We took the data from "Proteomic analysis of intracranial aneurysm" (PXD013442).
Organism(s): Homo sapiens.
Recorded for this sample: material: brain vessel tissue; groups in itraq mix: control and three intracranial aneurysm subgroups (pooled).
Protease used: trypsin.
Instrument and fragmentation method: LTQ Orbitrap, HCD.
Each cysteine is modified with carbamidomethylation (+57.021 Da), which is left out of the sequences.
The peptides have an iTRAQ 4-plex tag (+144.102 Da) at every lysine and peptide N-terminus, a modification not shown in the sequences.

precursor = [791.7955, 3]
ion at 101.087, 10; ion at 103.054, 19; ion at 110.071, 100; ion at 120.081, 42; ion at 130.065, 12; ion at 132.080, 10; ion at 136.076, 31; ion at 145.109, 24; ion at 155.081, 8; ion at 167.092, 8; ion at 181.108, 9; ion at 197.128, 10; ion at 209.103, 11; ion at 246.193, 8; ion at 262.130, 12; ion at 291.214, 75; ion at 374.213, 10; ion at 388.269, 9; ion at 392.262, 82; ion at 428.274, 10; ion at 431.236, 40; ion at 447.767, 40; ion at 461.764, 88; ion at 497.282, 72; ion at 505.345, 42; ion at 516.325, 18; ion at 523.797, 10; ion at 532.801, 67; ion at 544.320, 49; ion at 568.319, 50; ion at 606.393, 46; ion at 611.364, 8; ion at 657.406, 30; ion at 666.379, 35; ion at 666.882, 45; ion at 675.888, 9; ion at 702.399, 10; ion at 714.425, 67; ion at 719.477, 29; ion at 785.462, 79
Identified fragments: y1 +K 291.214 | y2 +T 392.262 | y3 +L 505.345 | y4 +T 606.393 | y5 +L 719.477 | b3 +ASA 374.213 | b4 +G 431.236 | b5 +L 544.320 | b6 +L 657.406 | b7 +G 714.425 | b8 +A 785.462 | b9++ +H 461.764 | b10++ +A 497.282 | b11++ +A 532.801 | b12++ +A 568.319 | y10-NH3++ 611.364 | b11-H2O++ 523.797 | b14-H2O++ 666.379 | a5 516.325 | int(AH-CO) 181.108 | int(AH) 209.103 | immonium H 110.071 | immonium Y 136.076 | tag ion 145.109 | b14-H2O++ iso1 666.882
Candidates, best first:
- ASAGLLGAHAAAITAYALTLTK (confidence 0.99)
PTMs: only the fixed ones
Molecular formula: C102[13C]6H181N27[15N]2O30
Theoretical neutral mass: 2372.3671 Da
Mass error: -1.0 ppm
Share of listed intensity explained: 84%
Order not shown by the fragments: A1-A3, I13-A17